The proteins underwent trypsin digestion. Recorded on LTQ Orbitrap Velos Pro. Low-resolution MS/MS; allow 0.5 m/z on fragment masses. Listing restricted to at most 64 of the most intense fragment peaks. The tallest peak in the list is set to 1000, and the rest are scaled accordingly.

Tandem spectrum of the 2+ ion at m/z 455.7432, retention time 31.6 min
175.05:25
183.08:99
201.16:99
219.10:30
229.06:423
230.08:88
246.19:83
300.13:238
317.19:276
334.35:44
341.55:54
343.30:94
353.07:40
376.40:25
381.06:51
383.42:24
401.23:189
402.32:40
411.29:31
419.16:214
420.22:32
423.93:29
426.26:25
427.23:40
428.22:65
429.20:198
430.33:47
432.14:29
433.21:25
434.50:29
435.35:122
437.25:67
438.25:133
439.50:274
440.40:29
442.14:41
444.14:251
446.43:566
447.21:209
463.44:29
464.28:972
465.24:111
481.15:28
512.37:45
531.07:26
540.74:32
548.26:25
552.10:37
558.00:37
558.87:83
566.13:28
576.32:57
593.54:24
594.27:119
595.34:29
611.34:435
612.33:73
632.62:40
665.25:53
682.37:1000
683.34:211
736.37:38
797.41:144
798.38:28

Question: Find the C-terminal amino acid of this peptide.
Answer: R (arginine).

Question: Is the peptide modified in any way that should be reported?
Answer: No, none.

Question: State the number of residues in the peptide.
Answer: Residues: 8.

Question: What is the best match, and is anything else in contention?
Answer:
#1 LDAFFAAR (confident)

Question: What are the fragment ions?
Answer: 175.05 -> y(1), 201.16 -> a(2), 229.06 -> b(2), 246.19 -> y(2), 300.13 -> b(3), 317.19 -> y(3), 429.20 -> b(4)-H2O, 430.33 -> b(4)-H2O iso1, 446.43 -> precursor-H2O^2, 464.28 -> y(4), 465.24 -> y(4) iso1, 576.32 -> b(5)-H2O, 594.27 -> b(5), 595.34 -> b(5) iso1, 611.34 -> y(5), 612.33 -> y(5) iso1, 682.37 -> y(6), 683.34 -> y(6) iso1, 736.37 -> b(7), 797.41 -> y(7), 798.38 -> y(7) iso1

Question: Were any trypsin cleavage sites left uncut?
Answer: The peptide contains none.

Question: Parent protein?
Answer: DUF1365 domain-containing protein (CAB90_00509, A0A2I7W3L3), residues 76 to 83 (other genes whose proteins hold it: 2).